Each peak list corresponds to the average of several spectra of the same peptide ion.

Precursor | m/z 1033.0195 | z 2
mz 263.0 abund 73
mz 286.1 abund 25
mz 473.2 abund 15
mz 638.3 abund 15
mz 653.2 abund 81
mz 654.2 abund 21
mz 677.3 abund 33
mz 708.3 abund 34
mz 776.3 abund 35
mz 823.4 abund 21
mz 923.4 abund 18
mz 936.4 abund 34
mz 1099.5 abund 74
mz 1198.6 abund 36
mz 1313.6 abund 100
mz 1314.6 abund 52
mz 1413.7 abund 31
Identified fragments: y6 708.3, y7 823.4, y8 936.4, y9 1099.5, y10 1198.6, y11 1313.6, b2 263.0, b5 653.2, b5 isotope 654.2, y11 isotope 1314.6
Sequence: DFYNLVDVYLDAVFFPK (0.99)
Order not fixed by the main ion series: D1-F2, Y3-L5, A12-K17

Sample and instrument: The material is from Zea mays. Peptide fragmentation: HCD. Fragment m/z values are accurate only to about 0.5.